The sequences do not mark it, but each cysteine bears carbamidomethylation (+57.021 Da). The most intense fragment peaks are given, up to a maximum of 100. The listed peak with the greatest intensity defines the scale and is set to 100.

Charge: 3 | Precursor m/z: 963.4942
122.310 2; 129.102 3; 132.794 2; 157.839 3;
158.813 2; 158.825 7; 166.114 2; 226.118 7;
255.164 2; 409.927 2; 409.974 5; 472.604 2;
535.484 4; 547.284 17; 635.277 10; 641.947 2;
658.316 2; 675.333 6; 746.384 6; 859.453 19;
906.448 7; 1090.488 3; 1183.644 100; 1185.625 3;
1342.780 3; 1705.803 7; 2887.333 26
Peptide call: KFQDLLSEENESTALPQVLAQPSTSR (0.60)
Neutral mass: 2887.461 Da
Annotated peaks:
- int(PQ), 226.118
- y5, 547.284
- y6-NH3, 658.316
- y6, 675.333
- y7, 746.384
- y8, 859.453
- y11, 1183.644
- y22++, 1185.625
- b15, 1705.803

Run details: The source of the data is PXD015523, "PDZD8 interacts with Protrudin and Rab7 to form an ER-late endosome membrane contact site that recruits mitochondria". The sample was obtained from Homo sapiens. Sample details: strain: HCT116; material: cells; treatment: DSP crosslinking; extract: immunoprecipitation, on-bead tryptic digest. Digestion of the proteins employed trypsin. Spectrometer: Q Exactive Plus. Note that fragments of known charge are reported as if singly charged.